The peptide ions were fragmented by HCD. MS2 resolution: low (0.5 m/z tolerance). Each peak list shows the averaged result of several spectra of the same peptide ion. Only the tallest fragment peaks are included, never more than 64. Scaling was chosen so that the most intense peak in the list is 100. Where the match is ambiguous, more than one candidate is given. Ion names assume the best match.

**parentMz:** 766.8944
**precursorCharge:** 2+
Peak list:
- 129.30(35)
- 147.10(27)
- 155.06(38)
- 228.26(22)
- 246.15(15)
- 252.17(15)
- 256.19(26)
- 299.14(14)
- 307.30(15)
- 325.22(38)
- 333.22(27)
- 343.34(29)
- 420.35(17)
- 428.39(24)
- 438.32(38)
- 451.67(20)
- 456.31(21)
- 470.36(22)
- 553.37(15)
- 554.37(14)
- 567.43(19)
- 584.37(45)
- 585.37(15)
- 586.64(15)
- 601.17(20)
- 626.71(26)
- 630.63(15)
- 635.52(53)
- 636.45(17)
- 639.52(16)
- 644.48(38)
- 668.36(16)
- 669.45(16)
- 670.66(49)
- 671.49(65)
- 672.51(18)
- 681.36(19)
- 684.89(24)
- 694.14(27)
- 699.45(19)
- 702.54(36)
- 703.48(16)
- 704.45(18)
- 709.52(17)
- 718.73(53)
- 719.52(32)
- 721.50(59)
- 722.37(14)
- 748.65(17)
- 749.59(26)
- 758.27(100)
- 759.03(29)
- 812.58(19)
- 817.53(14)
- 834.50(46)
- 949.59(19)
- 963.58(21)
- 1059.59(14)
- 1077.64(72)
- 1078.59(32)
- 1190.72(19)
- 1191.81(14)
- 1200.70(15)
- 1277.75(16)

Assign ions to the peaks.
  147.10 y1
  155.06 b2
  228.26 y2-H2O or a3
  246.15 y2
  256.19 b3
  325.22 b4-H2O
  333.22 y3
  343.34 b4
  428.39 a5
  438.32 b5-H2O
  456.31 b5
  470.36 y4
  553.37 b6-NH3
  567.43 y5-NH3
  584.37 y5
  585.37 y5 iso1
  639.52 y11(2+)
  644.48 b12(2+)
  681.36 b7-H2O
  694.14 b13(2+)
  699.45 b7
  704.45 y6-NH3
  718.73 y13(2+)
  721.50 y6
  722.37 y6 iso1
  758.27 p-H2O(2+)
  812.58 b8
  834.50 y7
  949.59 b9
  963.58 y8
  1059.59 y9-H2O
  1077.64 y9
  1078.59 y9 iso1
  1190.72 y10
  1191.81 y10 iso1
  1200.70 b11
  1277.75 y11

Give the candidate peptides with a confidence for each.
1) PGTSINEIHNHSVK	99%